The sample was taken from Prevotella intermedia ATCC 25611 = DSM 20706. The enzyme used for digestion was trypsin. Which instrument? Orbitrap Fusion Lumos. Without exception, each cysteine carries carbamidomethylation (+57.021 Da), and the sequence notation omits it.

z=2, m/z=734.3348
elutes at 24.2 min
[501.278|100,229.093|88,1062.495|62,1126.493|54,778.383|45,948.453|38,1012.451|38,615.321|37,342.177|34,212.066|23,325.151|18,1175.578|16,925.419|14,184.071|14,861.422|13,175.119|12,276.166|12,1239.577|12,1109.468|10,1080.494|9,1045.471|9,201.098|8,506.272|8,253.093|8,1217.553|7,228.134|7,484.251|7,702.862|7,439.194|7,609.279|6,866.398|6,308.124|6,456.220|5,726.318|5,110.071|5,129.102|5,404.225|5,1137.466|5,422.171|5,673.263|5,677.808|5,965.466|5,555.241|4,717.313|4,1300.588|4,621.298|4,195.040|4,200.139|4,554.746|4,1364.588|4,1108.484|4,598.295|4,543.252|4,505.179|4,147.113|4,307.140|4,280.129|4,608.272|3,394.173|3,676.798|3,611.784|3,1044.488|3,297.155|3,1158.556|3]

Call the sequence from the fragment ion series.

Precursor neutral mass is 1466.655 Da (m/z 734.3348, charge state 2+).

The y series goes from the C-terminus, and its starting value is water plus a proton (19.018):
y1 175.119: +156.101 = R
y2 276.166: +101.047 = T
y3 404.225: +128.059 = Q
y4 501.278: +97.053 = P
y5 615.321: +114.043 = N
y6 778.383: +163.062 = Y
y7 925.419: +147.036 = M(+15.99)
y8 1012.451: +87.032 = S
y9 1126.493: +114.042 = N
y10 1239.577: +113.084 = L/I
Last y ion to MH+: 228.09 = maybe M + P, or N + N; order not shown

Reading from the N-terminal end, the b series starts at a proton (1.007):
b2 229.093: +228.086 = maybe M + P, or N + N; order not shown
b3 342.177: +113.084 = L/I
b4 456.220: +114.043 = N
b5 543.252: +87.032 = S

From these steps alone: [gap 228.086]LNSM(+15.99)YNPQTR. Any L could be I.

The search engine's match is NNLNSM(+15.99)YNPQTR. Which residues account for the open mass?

228.086 Da is NN, whose residues add up to 228.086.
The whole peptide comes to 1466.657 Da, against 1466.655 measured.

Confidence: 0.99
Fragment assignments:
175.119	y1
276.166	y2
404.225	y3
501.278	y4
615.321	y5
778.383	y6
925.419	y7
1012.451	y8
1126.493	y9
1239.577	y10
229.093	b2
342.177	b3
456.220	b4
543.252	b5
484.251	y4-NH3
598.295	y5-NH3
861.422	y7-CH4SO
948.453	y8-CH4SO
1062.495	y9-CH4SO
1108.484	y9-H2O
1109.468	y9-NH3
554.746	y9-H2O++
555.241	y9-NH3++
1175.578	y10-CH4SO
611.784	y10-NH3++
212.066	b2-NH3
325.151	b3-NH3
439.194	b4-NH3
673.263	b6-NH3
201.098	a2
200.139	internal NL-CO
228.134	internal NL